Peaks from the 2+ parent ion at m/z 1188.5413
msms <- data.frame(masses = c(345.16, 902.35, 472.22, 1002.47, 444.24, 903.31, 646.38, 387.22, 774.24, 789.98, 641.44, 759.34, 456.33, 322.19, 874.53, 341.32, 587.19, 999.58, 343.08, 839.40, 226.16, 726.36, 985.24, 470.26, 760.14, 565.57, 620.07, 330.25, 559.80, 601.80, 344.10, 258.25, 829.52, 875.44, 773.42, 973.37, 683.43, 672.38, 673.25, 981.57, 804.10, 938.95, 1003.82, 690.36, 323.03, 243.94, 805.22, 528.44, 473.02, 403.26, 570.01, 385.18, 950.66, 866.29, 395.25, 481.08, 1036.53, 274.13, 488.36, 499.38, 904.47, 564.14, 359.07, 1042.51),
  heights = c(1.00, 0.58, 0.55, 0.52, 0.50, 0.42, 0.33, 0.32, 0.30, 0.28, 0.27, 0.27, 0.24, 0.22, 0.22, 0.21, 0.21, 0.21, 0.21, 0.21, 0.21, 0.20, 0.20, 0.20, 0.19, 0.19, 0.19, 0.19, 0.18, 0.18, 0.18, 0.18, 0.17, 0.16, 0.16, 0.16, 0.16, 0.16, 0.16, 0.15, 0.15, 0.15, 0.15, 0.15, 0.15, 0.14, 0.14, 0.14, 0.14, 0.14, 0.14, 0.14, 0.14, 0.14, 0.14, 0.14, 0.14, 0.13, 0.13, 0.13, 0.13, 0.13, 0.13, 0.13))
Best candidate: LESGLTN(deam)GEEPMDQDLSDVPTK (strong, 90%)
PTMs: deamidation on N7
Chemical formula: C98H158N24O42S
Precursor error: -0.2 ppm
Matched intensity: 38%
Cleavages seen: 10 of 21
Organism: Mus musculus
Residues the ladder does not order: L1-S3, T6-G8, E10-D13, Q14-D15, S17-D18, P20-K22
Peak annotations: 345.16 = y3, 444.24 = y4, 646.38 = y6, 759.34 = y7, 1002.47 = y9, 938.95 = y17++, 330.25 = b3, 387.22 = b4, 773.42 = b8, 902.35 = b9, 359.07 = a4, 472.22 = a5, 874.53 = y8 or a9, 903.31 = b9 13C

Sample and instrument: The origin of the sample is Mus musculus. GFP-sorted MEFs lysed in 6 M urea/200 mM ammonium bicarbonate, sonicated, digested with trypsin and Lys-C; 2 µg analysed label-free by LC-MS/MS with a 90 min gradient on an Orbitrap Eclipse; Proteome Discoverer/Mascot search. Sample conditions: material: oncogene-expressing (E1A, HRas G12V) mouse embryonic fibroblasts; genotype: Rnf144b knockdown (shRNA); medium: DMEM with 10% FBS. The proteins underwent trypsin digestion. Fragmentation was carried out by HCD, with Orbitrap Eclipse as the instrument. The fragment scans are low resolution (about ±0.5 m/z).